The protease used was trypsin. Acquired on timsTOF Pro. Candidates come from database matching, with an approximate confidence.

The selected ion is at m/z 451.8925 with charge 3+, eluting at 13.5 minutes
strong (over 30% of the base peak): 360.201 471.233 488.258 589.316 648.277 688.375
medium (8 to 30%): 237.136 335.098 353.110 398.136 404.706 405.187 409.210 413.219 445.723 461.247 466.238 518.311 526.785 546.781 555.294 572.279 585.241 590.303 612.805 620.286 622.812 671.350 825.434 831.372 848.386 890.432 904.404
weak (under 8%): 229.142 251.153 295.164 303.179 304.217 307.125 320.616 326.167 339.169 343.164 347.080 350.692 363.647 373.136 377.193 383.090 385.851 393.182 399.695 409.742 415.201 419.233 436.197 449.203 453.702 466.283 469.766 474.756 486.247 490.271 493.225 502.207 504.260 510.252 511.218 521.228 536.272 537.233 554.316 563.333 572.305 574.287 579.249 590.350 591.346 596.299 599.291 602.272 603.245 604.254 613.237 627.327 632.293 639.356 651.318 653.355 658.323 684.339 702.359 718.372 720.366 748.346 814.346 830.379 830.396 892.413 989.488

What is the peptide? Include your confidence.
* EDGNLHVTQGAGR | high

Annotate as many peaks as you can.
237.136 int(HV) | 251.153 int(LH) | 303.179 y3 | 360.201 y4 | 398.136 b4-H2O | 404.706 y8-NH3(2+) | 413.219 y8(2+) | 461.247 y9-NH3(2+) | 466.238 int(HVTQ) | 469.766 y9(2+) | 471.233 y5-NH3 | 488.258 y5 | 511.218 b5-H2O | 526.785 y10(2+) | 546.781 y11-NH3(2+) | 555.294 y11(2+) | 572.279 y6-NH3 | 589.316 y6 | 612.805 y12(2+) | 648.277 b6-H2O | 671.350 y7-NH3 | 688.375 y7 | 825.434 y8 | 848.386 b8-H2O

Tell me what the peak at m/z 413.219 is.
The ion observed at m/z 413.219 is y8(2+). It represents the last 8 residues (HVTQGAGR), charge 2+.